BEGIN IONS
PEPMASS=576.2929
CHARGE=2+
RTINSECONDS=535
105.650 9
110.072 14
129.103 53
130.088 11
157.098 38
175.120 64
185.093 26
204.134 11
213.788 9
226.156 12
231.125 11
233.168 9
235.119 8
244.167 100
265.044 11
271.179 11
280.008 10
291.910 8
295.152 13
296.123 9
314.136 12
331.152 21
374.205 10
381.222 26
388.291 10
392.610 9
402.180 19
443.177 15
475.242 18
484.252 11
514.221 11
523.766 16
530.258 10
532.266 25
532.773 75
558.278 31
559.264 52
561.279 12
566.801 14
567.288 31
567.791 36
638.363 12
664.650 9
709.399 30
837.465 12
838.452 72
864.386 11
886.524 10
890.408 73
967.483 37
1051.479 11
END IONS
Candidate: SPEEAEKHPK - very high, 99%
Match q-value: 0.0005
Protein's organism: Acididesulfobacillus acetoxydans
Measured neutral mass: 1150.571 Da
Residues whose order the peaks leave open: E6-K7, P9-K10
Peak labels:
110.072: imm. H
129.103: y1-H2O
130.088: y1-NH3
157.098: a2
185.093: b2
226.156: y2-H2O
235.119: internal HP
244.167: y2
296.123: b3-H2O
314.136: b3
381.222: y3
443.177: b4
475.242: y8-H2O++
484.252: y8++
514.221: b5
523.766: y9-H2O++
532.773: y9++
567.288: parent-H2O++
567.791: parent-H2O++ 13C
638.363: y5
709.399: y6
838.452: y7
890.408: b8-H2O
967.483: y8

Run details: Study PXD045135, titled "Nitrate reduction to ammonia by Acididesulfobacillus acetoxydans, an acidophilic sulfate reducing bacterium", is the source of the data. The material is from Acididesulfobacillus acetoxydans. The sample: strain: DSM 29876; material: cells; medium: anoxic basal medium with glycerol and yeast extract; time: mid-exponential phase; treatment: nitrate as electron acceptor (20 mM nitrate). The digest was prepared with trypsin. Fragmentation: HCD; instrument: Orbitrap Exploris 480.